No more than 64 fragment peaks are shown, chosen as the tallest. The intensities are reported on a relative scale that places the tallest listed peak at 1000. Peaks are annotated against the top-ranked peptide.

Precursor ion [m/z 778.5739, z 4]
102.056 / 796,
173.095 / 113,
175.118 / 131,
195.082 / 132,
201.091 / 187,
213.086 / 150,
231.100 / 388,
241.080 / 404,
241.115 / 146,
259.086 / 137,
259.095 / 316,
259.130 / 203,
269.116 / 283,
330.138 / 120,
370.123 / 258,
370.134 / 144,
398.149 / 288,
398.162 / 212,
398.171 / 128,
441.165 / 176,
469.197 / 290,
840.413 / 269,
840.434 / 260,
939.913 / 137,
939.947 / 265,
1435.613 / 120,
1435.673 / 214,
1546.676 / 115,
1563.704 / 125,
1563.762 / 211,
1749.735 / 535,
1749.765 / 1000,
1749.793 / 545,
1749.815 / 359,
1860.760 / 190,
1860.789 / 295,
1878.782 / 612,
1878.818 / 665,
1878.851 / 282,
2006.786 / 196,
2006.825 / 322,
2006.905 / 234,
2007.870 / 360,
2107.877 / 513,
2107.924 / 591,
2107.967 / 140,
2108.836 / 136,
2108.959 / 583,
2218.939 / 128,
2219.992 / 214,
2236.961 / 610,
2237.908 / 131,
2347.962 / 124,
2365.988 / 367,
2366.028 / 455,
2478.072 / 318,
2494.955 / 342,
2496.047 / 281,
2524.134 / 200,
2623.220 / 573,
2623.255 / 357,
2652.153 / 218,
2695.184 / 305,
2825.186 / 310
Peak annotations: 175.118: y1 +R | 840.434: y6 | 1435.673: y11 | 1563.704: y12 +Q | 1749.793: y14 +GE | 1878.818: y15 +E | 939.913: y15²⁺ | 2007.870: y16 +E | 2108.959: y17 +T | 2496.047: y20 +EEE | 2825.186: y23 +EAE | 1546.676: y12-NH3 | 1860.789: y15-H2O | 2219.992: y18-H2O | 2478.072: y20-H2O | 269.116: b2-H2O | 398.162: b3-H2O | 469.197: b4-H2O | 259.130: a2 | 102.056: immonium E
Proposed peptides:
- [+28.0313]-EEEAEEEETEEGEQEQSHNPFHFHR (toss-up)
Neutral mass: 3110.266 Da

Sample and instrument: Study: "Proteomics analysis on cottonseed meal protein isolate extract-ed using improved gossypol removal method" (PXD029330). The sample is from Gossypium hirsutum. The sample: material: cottonseed meal protein isolate; treatment: gossypol removal (phosphoric acid in ethanol). The digest was prepared with trypsin. The measurements were made on TripleTOF 6600.